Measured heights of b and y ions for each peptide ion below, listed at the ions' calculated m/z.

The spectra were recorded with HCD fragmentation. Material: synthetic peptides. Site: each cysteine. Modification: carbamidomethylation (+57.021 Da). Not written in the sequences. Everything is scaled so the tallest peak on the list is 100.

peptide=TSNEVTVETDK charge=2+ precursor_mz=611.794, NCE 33
692.346 / 100 <y(6)>
791.415 / 58 <y(7)>
492.230 / 34 <y(4)>
1034.500 / 34 <y(9)>
363.187 / 27 <y(3)>
591.298 / 27 <y(5)>
920.457 / 26 <y(8)>
189.087 / 23 <b(2)>
147.113 / 19 <y(1)>
432.173 / 15 <b(4)>
262.140 / 13 <y(2)>
1121.532 / 9 <y(10)>
303.130 / 6 <b(3)>
531.241 / 6 <b(5)>

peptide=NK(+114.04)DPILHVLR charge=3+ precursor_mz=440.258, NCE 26
424.279 / 100 <y(7)^2>
481.793 / 65 <y(8)^2>
524.330 / 59 <y(4)>
637.414 / 42 <y(5)>
387.271 / 31 <y(3)>
602.862 / 26 <y(9)^2>
472.215 / 25 <b(3)>
262.669 / 22 <y(4)^2>
357.188 / 19 <b(2)>
682.352 / 14 <b(5)>
847.551 / 14 <y(7)>
175.119 / 12 <y(1)>
288.203 / 11 <y(2)>
319.211 / 11 <y(5)^2>
466.751 / 5 <b(7)^2>
795.436 / 5 <b(6)>
569.268 / 3 <b(4)>
962.578 / 2 <y(8)>

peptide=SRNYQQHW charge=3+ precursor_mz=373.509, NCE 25
358.183 / 100 <b(3)>
521.247 / 32 <b(4)>
244.140 / 23 <b(2)>
342.156 / 23 <y(2)>
470.215 / 21 <y(3)>
516.244 / 17 <y(7)^2>
205.097 / 12 <y(1)>
598.273 / 8 <y(4)>
261.127 / 6 <b(4)^2>
389.186 / 6 <b(6)^2>
649.305 / 6 <b(5)>
381.172 / 5 <y(5)^2>
179.595 / 2 <b(3)^2>

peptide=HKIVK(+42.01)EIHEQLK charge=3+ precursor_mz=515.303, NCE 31
639.874 / 100 <y(10)^2>
642.857 / 85 <b(10)^2>
703.922 / 81 <y(11)^2>
147.113 / 77 <y(1)>
654.357 / 68 <y(5)>
533.798 / 45 <y(8)^2>
583.332 / 45 <y(9)^2>
699.399 / 44 <b(11)^2>
327.682 / 43 <y(5)^2>
578.827 / 43 <b(9)^2>
266.161 / 42 <b(2)>
896.484 / 39 <y(7)>
517.298 / 35 <y(4)>
777.462 / 31 <b(6)>
767.441 / 28 <y(6)>
514.306 / 26 <b(8)^2>
1066.589 / 25 <y(8)>
384.224 / 23 <y(6)^2>
260.197 / 21 <y(2)>
890.546 / 20 <b(7)>
1165.658 / 18 <y(9)>
379.245 / 15 <b(3)>
388.255 / 15 <y(3)>
389.235 / 14 <b(6)^2>
324.713 / 11 <b(5)^2>
190.126 / 6 <b(3)^2>
445.777 / 5 <b(7)^2>
478.314 / 5 <b(4)>

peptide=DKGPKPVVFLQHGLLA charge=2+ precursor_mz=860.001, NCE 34
702.393 / 100 <b(13)^2>
758.935 / 49 <b(14)^2>
510.303 / 48 <y(5)>
1209.699 / 42 <b(11)>
526.298 / 31 <b(5)>
673.883 / 26 <b(12)^2>
821.488 / 24 <b(8)>
1081.641 / 24 <b(10)>
1193.704 / 21 <y(11)>
815.477 / 18 <b(15)^2>
968.556 / 16 <b(9)>
203.139 / 13 <y(2)>
244.129 / 13 <b(2)>
802.488 / 11 <y(15)^2>
301.151 / 9 <b(3)>
541.324 / 9 <b(10)^2>
722.420 / 9 <b(7)>
605.353 / 8 <b(11)^2>
638.362 / 8 <y(6)>
484.782 / 7 <b(9)^2>
751.446 / 7 <y(7)>
898.515 / 7 <y(8)>
738.440 / 5 <y(14)^2>
597.356 / 4 <y(11)^2>
997.583 / 4 <y(9)>
398.203 / 3 <b(4)>
1346.758 / 3 <b(12)>
499.295 / 1 <y(9)^2>

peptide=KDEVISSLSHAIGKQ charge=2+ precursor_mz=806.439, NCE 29
733.404 / 100 <b(14)^2>
332.193 / 90 <y(3)>
1027.553 / 88 <y(10)>
584.304 / 69 <b(11)^2>
1140.637 / 66 <y(11)>
147.076 / 59 <y(1)>
585.324 / 53 <b(5)>
244.129 / 48 <b(2)>
472.240 / 44 <b(4)>
1167.600 / 40 <b(11)>
1280.684 / 37 <b(12)>
740.405 / 36 <y(7)>
275.171 / 32 <y(2)>
445.277 / 29 <y(4)>
516.314 / 29 <y(5)>
742.391 / 28 <y(14)^2>
940.521 / 28 <y(9)>
548.785 / 26 <b(10)^2>
640.846 / 26 <b(12)^2>
653.373 / 23 <y(6)>
1096.563 / 21 <b(10)>
373.172 / 20 <b(3)>
853.489 / 18 <y(8)>
872.472 / 17 <b(8)>
672.356 / 16 <b(6)>
1337.706 / 15 <b(13)>
669.357 / 14 <b(13)^2>
959.504 / 13 <b(9)>
684.878 / 11 <y(13)^2>
1368.748 / 11 <y(13)>
759.388 / 10 <b(7)>
1239.706 / 10 <y(12)>
570.822 / 6 <y(11)^2>
1483.775 / 6 <y(14)>
1465.801 / 4 <b(14)>

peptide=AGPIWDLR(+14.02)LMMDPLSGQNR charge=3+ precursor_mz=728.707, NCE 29
923.459 / 100 <y(15)^2>
771.411 / 44 <y(7)>
772.905 / 34 <y(13)^2>
830.419 / 29 <y(14)^2>
980.001 / 19 <y(16)^2>
386.209 / 15 <y(7)^2>
561.274 / 15 <y(5)>
226.119 / 10 <b(3)>
1413.702 / 10 <b(12)>
886.438 / 9 <y(8)>
1017.478 / 9 <y(9)>
474.242 / 8 <y(4)>
1028.527 / 8 <y(17)^2>
339.203 / 3 <b(4)>
525.282 / 3 <b(5)>
674.358 / 3 <y(6)>
707.354 / 3 <b(12)^2>
462.259 / 2 <b(8)^2>
716.363 / 2 <y(12)^2>

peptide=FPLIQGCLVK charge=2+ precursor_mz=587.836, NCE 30
514.302 / 100 <y(9)^2>
817.460 / 59 <y(7)>
930.544 / 51 <y(8)>
704.376 / 42 <y(6)>
245.128 / 30 <b(2)>
576.317 / 23 <y(5)>
358.213 / 19 <b(3)>
147.113 / 15 <y(1)>
1027.597 / 12 <y(9)>
471.297 / 8 <b(4)>
246.181 / 7 <y(2)>
929.491 / 7 <b(8)>
1028.560 / 7 <b(9)>
816.407 / 5 <b(7)>
519.296 / 4 <y(4)>
359.265 / 3 <y(3)>
599.355 / 3 <b(5)>

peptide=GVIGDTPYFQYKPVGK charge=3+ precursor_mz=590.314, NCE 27
750.380 / 100 <y(13)^2>
613.832 / 52 <y(10)^2>
806.922 / 45 <y(14)^2>
664.356 / 28 <y(11)^2>
721.869 / 19 <y(12)^2>
157.097 / 14 <b(2)>
400.255 / 14 <y(4)>
1226.657 / 9 <y(10)>
270.181 / 7 <b(3)>
204.134 / 6 <y(2)>
966.541 / 6 <y(8)>
691.414 / 5 <y(6)>
819.472 / 5 <y(7)>
528.350 / 4 <y(5)>
1129.604 / 3 <y(9)>
327.203 / 2 <b(4)>
483.774 / 2 <y(8)^2>
565.306 / 2 <y(9)^2>
147.113 / 1 <y(1)>

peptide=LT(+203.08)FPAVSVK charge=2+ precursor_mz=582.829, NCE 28
600.372 / 100 <y(6)>
747.440 / 60 <y(7)>
374.224 / 23 <y(7)^2>
333.213 / 20 <y(3)>
432.282 / 13 <y(4)>
300.689 / 6 <y(6)^2>
147.113 / 3 <y(1)>
503.319 / 2 <y(5)>